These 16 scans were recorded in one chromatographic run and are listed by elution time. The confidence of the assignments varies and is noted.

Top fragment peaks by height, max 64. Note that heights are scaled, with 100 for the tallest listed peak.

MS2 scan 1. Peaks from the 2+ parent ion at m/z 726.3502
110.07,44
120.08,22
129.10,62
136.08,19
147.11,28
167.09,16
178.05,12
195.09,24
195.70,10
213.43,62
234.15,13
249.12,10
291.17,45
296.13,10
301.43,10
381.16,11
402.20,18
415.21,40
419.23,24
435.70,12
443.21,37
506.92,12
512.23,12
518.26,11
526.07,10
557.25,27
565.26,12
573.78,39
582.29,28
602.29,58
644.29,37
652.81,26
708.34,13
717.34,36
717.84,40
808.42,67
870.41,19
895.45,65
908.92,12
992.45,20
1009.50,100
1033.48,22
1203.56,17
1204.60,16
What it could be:
  FTGHNSP[+15.9949]LYQGSK (75%)
Identified fragments: y9 = 1009.50; y7 = 808.42; y8 = 895.45; y1-H2O = 129.10; y11²⁺ = 602.29; y3 = 291.17; immonium H = 110.07; parent-NH3²⁺ = 717.84; a4 = 415.21; y10²⁺ = 573.78; b4 = 443.21; b6 = 644.29; parent-H2O²⁺ = 717.34; y1 = 147.11; y5 = 582.29; b5 = 557.25; y12²⁺ = 652.81; int(GH) = 195.09; y4 = 419.23; immonium F = 120.08; b9 = 1033.48; y9-NH3 = 992.45; b8 = 870.41; immonium Y = 136.08; y4-NH3 = 402.20; y11 = 1203.56; int(GH-CO) = 167.09; y2 = 234.15; y5-NH3 = 565.26; int(P[+15.9949]LYQ) = 518.26; int(TGH) = 296.13; b2 = 249.12

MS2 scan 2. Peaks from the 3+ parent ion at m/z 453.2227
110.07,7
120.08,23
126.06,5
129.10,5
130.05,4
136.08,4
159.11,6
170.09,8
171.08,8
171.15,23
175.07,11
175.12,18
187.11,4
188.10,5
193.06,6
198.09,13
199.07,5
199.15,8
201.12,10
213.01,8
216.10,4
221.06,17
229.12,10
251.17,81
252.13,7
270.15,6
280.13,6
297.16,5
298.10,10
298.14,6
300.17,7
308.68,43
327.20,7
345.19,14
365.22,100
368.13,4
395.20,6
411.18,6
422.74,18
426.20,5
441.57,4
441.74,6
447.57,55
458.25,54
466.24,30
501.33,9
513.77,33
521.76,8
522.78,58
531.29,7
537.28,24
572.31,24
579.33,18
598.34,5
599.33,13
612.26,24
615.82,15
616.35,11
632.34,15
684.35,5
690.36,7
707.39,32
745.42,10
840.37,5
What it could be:
  DSLC[+57.0215]HLTSARPT (90%)
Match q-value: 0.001; Protein match: Methylthioribose-1-phosphate isomerase (mri1, A9JRE2); Stretches of unproven order: D1-L3, S8-T12
Identified fragments: y6 = 632.34; a2 = 175.07; y7 = 745.42; y9²⁺ = 521.76; immonium H = 110.07; y5 = 531.29; b3-H2O = 298.14; y8²⁺ = 441.74

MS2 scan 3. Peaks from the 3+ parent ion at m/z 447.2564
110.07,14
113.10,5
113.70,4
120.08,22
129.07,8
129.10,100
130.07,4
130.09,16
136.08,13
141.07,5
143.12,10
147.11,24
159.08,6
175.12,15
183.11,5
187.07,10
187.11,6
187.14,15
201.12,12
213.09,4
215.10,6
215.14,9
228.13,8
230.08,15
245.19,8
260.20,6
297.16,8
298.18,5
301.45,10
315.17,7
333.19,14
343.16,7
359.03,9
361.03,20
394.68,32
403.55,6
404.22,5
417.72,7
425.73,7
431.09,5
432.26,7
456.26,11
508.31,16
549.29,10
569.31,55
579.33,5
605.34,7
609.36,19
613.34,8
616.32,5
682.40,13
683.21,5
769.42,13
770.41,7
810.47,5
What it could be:
  LKADTQIHVWK selected as M+1 (99%)
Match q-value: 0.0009; Protein match: Beta-hexosaminidase (hexb, A0A8M2BJ34); Stretches of unproven order: A3-D4
Identified fragments: y1-H2O = 129.10; y4 = 569.31; y1 = 147.11; y1-NH3 = 130.09; y2 = 333.19; immonium H = 110.07; y5 = 682.40; y7²⁺ = 456.26; y9²⁺ = 549.29; y10²⁺ = 613.34; y3 = 432.26; y6 = 810.47

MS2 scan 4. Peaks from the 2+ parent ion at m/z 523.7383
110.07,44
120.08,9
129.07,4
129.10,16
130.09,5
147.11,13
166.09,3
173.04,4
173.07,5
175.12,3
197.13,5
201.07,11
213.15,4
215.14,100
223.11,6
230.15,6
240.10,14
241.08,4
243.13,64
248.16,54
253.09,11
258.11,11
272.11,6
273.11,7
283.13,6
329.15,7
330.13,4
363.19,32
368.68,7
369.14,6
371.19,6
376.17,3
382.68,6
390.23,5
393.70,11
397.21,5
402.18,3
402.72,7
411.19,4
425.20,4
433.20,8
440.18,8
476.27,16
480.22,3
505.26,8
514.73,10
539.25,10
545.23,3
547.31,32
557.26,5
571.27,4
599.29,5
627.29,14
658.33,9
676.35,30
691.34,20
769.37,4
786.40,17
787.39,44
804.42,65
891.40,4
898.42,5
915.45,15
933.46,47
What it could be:
  HDLNFHTY (55%)
Identified fragments: immonium H = 110.07; b5 = 627.29; b2 = 253.09; parent-H2O²⁺ = 514.73; immonium F = 120.08; b7²⁺ = 433.20; y2 = 283.13; b6²⁺ = 382.68; a5 = 599.29; y7-H2O = 891.40; y3-H2O = 402.18; b4 = 480.22

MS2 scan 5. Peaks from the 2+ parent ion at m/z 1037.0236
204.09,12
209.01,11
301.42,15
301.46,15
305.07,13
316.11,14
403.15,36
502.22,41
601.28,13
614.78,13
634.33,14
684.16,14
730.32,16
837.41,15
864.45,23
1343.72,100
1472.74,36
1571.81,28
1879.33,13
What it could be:
  SGEEVVEPASNLQVTEVASK (90%)
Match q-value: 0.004; Protein match: Collagen alpha-1(XII) chain (col12a1b, A0A8M6YUY1); Stretches of unproven order: S1-E4, P8-V14, T15-K20
Identified fragments: y13 = 1343.72; b5 = 502.22; b4 = 403.15; y14 = 1472.74; y15 = 1571.81; b7 = 730.32; int(GEE) = 316.11; y6 = 634.33; b6 = 601.28

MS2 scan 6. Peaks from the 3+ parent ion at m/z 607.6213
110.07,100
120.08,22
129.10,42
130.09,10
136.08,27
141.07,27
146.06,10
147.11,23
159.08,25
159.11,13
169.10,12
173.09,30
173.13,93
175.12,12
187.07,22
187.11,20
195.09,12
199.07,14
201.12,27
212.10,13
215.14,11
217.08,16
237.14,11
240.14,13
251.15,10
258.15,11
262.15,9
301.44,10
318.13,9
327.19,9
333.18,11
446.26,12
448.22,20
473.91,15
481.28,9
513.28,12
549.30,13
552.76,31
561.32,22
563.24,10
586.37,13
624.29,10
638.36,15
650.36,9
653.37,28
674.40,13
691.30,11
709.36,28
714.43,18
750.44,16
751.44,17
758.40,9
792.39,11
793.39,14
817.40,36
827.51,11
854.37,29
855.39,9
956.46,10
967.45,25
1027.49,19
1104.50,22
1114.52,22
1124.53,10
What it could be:
  ADSETLVHLYQDGESR selected as M+1 (99%)
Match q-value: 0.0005; Stretches of unproven order: A1-D2, S3-E4, T5-V7, G13-E14
Identified fragments: immonium H = 110.07; y14²⁺ = 817.40; y9²⁺ = 552.76; y7 = 854.37; y12²⁺ = 709.36; immonium Y = 136.08; y8 = 967.45; a2 = 159.08; b2 = 187.07; y9 = 1104.50; y4 = 448.22; y1 = 175.12; int(VHLY) = 513.28; y6 = 691.30; y5 = 563.24; y2 = 262.15; int(SET) = 318.13

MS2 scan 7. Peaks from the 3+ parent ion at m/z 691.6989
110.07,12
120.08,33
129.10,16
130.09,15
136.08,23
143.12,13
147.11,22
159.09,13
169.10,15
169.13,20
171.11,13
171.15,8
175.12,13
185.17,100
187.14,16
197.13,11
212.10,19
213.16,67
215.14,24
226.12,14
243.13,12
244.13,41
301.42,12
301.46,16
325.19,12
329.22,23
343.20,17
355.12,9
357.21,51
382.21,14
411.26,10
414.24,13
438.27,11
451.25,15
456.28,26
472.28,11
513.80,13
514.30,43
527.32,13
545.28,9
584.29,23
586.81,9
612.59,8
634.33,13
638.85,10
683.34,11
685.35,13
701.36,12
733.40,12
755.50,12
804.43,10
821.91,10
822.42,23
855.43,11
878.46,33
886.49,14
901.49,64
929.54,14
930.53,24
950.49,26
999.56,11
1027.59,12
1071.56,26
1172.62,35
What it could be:
  LVIGQD[+57.0215]GIMSTPAVSC[+57.0215]VIR (25%)
  LVIGQDGIM[+57.0215]STPAVSC[+57.0215]VIR (10%)
Same sequence; the site is what is uncertain.
Identified fragments under the best match: a2 = 185.17; b2 = 213.16; y8 = 901.49; b11 = 1172.62; b10 = 1071.56; y8²⁺ = 451.25; y1 = 175.12; y5 = 634.33; y6 = 733.40; y7 = 804.43

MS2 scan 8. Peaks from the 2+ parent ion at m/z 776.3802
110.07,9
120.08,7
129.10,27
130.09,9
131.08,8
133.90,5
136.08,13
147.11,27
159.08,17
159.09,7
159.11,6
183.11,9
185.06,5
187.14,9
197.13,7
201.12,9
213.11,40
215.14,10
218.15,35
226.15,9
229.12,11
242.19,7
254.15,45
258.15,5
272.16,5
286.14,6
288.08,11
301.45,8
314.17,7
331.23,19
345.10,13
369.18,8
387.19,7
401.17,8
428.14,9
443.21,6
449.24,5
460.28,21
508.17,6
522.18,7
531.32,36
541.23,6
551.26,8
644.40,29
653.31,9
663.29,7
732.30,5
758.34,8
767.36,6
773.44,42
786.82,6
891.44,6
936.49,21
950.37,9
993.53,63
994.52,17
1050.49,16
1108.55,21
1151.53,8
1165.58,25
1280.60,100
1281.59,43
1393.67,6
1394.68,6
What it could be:
  GTIDD[+57.0215]GYEIAEIAK (70%)
  GTID[+57.0215]DGYEIAEIAK (5%)
Same sequence; the site is what is uncertain.
Identified fragments under the best match: y11 = 1280.60; y9 = 993.53; b3-H2O = 254.15; y7 = 773.44; y5 = 531.32; y2 = 218.15; y6 = 644.40; y1 = 147.11; y1-H2O = 129.10; y10 = 1165.58; y4 = 460.28; y8 = 936.49; y3 = 331.23; b2 = 159.08; int(DD[+57.0215]G) = 345.10; immonium Y = 136.08; int(ID) = 229.12; int(DD[+57.0215]) = 288.08; int(TI) = 215.14; int(TI-CO) = 187.14; y2-NH3 = 201.12; y1-NH3 = 130.09; b4-H2O = 369.18; int(IDD[+57.0215]) = 401.17; a2 = 131.08; int(EIA) = 314.17; int(D[+57.0215]GYE) = 522.18; b4 = 387.19; int(TI-H2O) = 197.13; int(DD[+57.0215]GY) = 508.17; b5-H2O = 541.23; y12 iso1 = 1394.68; y12 = 1393.67; int(EIAE) = 443.21; b3 = 272.16

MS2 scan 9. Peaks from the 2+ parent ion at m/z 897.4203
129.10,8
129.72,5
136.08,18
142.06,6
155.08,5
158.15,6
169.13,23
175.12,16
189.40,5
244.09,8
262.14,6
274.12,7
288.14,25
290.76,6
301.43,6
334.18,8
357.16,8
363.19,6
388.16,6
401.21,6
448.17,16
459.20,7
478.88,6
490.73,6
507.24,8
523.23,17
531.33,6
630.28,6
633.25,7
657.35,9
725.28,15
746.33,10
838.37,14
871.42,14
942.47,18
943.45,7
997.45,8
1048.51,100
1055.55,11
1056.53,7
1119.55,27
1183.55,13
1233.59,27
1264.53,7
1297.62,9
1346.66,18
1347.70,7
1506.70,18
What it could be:
  [+43.0058]-LMC[+57.0215]LNAPILSDSTC[+57.0215]R (80%)
Identified fragments: y9 = 1048.51; y10 = 1119.55; y11 = 1233.59; b2 = 288.14; y12 = 1346.66; y13 = 1506.70; y4 = 523.23; b3 = 448.17; y1 = 175.12; y6 = 725.28; y7 = 838.37; b6 = 746.33; a1 = 129.10; int(C[+57.0215]LNA) = 459.20; int(C[+57.0215]L) = 274.12

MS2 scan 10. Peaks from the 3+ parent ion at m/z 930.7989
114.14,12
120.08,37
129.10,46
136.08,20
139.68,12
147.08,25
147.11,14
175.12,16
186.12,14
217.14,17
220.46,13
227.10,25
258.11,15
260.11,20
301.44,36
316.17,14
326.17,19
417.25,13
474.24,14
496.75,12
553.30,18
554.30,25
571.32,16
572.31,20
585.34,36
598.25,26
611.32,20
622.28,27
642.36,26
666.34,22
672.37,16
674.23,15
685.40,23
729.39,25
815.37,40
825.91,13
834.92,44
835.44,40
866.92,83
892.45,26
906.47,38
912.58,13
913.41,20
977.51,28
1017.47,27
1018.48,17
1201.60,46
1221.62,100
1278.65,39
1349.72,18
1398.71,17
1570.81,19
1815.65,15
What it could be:
  AYKPEQQD[+57.0215]PEVVQPFAAYSPAGNVK (10%)
  AYK[+57.0215]PEQQDPEVVQPFAAYSPAGNVK (10%)
  AYKPE[+57.0215]QQDPEVVQPFAAYSPAGNVK (10%)
Same sequence; the site is what is uncertain.
Identified fragments under the best match: y12 = 1221.62; y1-H2O = 129.10; y8 = 835.44; y23²⁺ = 1278.65; y9 = 906.47; immonium F = 120.08; y6 = 585.34; y10 = 977.51; b8 = 1017.47; b10²⁺ = 622.28; y13-H2O²⁺ = 666.34; y12²⁺ = 611.32; immonium Y = 136.08; int(PEV) = 326.17; int(PEVVQ) = 553.30; y7 = 672.37; y1 = 147.11; int(PFA) = 316.17; y4 = 417.25

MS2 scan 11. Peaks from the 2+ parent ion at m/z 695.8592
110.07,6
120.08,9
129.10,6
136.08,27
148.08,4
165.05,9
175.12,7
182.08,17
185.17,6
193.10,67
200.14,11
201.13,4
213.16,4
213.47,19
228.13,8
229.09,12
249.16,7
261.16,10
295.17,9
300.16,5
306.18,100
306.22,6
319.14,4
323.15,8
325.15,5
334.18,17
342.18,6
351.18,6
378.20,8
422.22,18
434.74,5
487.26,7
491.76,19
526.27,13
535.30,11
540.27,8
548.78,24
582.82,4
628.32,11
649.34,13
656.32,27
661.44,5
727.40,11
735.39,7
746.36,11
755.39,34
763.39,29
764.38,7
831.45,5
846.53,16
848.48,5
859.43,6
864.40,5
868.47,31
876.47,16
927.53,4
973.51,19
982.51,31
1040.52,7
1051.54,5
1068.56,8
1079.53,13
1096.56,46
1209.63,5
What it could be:
  [+57.0215]-YIANHVLNNLY (35%)
Identified fragments: a2 = 306.18; a1 = 193.10; b9 = 1096.56; b6 = 755.39; b8 = 982.51; b7 = 868.47; b5 = 656.32; immonium Y = 136.08; b9²⁺ = 548.78; b8²⁺ = 491.76; int(ANHV) = 422.22; b2 = 334.18; y1 = 182.08; b9-NH3 = 1079.53; int(NN) = 229.09; int(LN-CO) = 200.14; a5 = 628.32; y2 = 295.17; int(LN) = 228.13; a9 = 1068.56; b9-NH3²⁺ = 540.27; b6²⁺ = 378.20; int(ANH) = 323.15; y9-NH3 = 1040.52; immonium H = 110.07; int(NHV) = 351.18; int(LNN) = 342.18; int(VL-CO) = 185.17; b7²⁺ = 434.74; int(VL) = 213.16

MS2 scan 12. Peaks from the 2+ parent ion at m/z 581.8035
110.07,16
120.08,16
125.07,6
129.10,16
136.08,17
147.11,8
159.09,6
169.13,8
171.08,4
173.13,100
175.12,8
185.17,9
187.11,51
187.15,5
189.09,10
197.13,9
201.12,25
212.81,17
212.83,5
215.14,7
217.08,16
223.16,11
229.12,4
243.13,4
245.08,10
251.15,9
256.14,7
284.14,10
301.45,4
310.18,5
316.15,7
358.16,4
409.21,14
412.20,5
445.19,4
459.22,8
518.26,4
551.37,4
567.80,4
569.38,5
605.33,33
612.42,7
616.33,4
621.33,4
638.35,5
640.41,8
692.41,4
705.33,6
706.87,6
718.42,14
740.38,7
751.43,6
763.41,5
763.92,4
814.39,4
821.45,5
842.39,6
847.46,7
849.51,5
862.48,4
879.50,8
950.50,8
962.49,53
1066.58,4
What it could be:
  SIDELPVFDK (99%)
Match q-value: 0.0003; Protein match: Myxovirus (Influenza virus) resistance G isoform X1 (mxg, A0A8M3APM4); Stretches of unproven order: S1-I2, P6-V7, F8-D9
Identified fragments: a2 = 173.13; y8 = 962.49; y5 = 605.33; b2 = 201.12; immonium F = 120.08; y1-H2O = 129.10; int(DE-CO) = 217.08; y3 = 409.21; y6 = 718.42; int(DE) = 245.08; int(PV) = 197.13; int(PV-CO) = 169.13; int(PVFD) = 459.22; y1 = 147.11; b3 = 316.15; y7 = 847.46; int(EL-CO) = 215.14; int(ID) = 229.12; b4 = 445.19; int(EL) = 243.13; int(IDE) = 358.16

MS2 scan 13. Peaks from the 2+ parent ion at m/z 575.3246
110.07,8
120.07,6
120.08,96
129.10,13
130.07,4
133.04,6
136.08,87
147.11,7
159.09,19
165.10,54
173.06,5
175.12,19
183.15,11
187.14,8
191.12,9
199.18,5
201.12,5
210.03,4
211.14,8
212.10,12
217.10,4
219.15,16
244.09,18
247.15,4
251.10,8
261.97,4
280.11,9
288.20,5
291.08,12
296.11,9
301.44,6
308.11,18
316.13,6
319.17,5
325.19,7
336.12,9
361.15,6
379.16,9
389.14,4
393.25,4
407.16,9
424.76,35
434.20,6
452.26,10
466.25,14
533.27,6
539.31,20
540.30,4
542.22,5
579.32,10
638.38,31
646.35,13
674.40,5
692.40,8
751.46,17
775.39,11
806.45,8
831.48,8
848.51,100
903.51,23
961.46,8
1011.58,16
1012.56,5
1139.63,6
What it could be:
  FVPNLIGYAR (90%)
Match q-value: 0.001; Protein match: CDP-diacylglycerol--inositol 3-phosphatidyltransferase (cdipt, Q6NYP5); Stretches of unproven order: F1-V2, G7-A9
Identified fragments: immonium F = 120.08; immonium Y = 136.08; y8 = 903.51; y1 = 175.12; a2 = 219.15; y4 = 466.25; y8²⁺ = 452.26; y5 = 579.32; y6 = 692.40; y7 = 806.45; int(PNL) = 325.19; b2 = 247.15

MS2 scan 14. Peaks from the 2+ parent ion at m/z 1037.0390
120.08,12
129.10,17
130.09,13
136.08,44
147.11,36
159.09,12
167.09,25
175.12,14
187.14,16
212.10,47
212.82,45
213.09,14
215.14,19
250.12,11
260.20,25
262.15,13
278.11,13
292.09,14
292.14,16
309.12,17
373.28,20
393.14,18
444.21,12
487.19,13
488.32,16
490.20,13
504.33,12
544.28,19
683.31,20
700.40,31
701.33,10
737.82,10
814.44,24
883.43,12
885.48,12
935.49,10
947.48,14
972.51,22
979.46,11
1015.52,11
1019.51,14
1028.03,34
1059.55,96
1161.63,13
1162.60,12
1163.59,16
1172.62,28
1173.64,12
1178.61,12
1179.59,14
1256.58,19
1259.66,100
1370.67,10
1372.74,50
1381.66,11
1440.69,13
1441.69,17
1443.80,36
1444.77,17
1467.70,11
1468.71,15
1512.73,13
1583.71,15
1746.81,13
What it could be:
  TINDWAISISSANPDLISR (99%)
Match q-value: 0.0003; Protein match: Carboxypeptidase B (cpb1, F1QJN9); Stretches of unproven order: T1-I2, N3-D4, P14-D15
Identified fragments: y12 = 1259.66; y10 = 1059.55; y13 = 1372.74; int(NP) = 212.10; y14 = 1443.80; parent-H2O²⁺ = 1028.03; y6 = 700.40; y11 = 1172.62; y7 = 814.44; y9 = 972.51; b6-H2O = 683.31; b2 = 215.14; y4 = 488.32; a2 = 187.14; int(PD) = 213.09; y1 = 175.12; y2 = 262.15; int(NDWA) = 487.19; y8 = 885.48; immonium W = 159.09; b4 = 444.21; b8-H2O = 883.43; b6 = 701.33

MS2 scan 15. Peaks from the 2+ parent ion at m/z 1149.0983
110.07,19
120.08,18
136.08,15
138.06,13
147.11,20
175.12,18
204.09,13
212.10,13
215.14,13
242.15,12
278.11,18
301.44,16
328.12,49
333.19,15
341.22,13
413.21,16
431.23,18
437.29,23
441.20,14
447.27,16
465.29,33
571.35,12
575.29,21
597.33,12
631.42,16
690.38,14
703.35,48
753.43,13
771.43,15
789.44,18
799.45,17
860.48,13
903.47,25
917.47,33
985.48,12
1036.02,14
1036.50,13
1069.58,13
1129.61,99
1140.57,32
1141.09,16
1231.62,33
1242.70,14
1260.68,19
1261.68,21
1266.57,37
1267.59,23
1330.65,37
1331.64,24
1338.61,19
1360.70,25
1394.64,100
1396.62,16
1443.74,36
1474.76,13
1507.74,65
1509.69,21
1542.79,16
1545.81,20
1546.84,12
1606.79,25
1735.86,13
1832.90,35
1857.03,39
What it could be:
  LFSTLQVLGASEM[+15.9949]SLGANQWK selected as M+1 (90%)
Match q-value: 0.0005; Protein match: Alpha-mannosidase (man2b1, A0A8M2BH83); Stretches of unproven order: L1-Q6, G9-A10, S11-M13, S14-L15, G16-A17, N18-Q19
Identified fragments: y13 = 1394.64; y14 = 1507.74; y6 = 703.35; y11 = 1266.57; y8 = 903.47; y15 = 1606.79; y4 = 575.29; y1 = 147.11; b4-H2O = 431.23; b7 = 789.44; immonium F = 120.08; y15-CH4SO = 1542.79; b7-H2O = 771.43; y2 = 333.19; b6 = 690.38; int(LQV) = 341.22; int(LGA) = 242.15

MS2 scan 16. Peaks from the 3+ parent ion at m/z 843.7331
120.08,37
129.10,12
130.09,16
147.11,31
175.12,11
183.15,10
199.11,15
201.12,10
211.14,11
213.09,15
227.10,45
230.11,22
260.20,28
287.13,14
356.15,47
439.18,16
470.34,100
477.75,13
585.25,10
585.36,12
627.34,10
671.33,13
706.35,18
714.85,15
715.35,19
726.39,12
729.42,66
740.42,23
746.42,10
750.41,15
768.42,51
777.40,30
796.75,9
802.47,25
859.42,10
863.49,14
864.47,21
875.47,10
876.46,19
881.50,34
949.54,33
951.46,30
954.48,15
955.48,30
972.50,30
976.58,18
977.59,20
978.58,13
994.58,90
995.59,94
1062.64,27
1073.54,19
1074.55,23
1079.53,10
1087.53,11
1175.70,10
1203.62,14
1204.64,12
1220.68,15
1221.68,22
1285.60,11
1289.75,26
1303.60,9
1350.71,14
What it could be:
  HSFWLTSIDESFQSSP[+15.9949]SSETLK (35%)
Identified fragments: immonium F = 120.08; y1 = 147.11; b8 = 972.50; y9 = 951.46; y7 = 777.40; y2 = 260.20; y1-NH3 = 130.09; b8-H2O = 954.48; b8-H2O²⁺ = 477.75; b5 = 671.33; y1-H2O = 129.10; b11-H2O = 1285.60; b9 = 1087.53; y10 = 1079.53; b7 = 859.42; b11 = 1303.60

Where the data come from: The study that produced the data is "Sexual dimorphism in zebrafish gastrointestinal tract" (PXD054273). This one is from Danio rerio. Sample details: material: gastrointestinal tract. Peptides were produced with trypsin as the protease. Instrument: Q Exactive HF, HCD.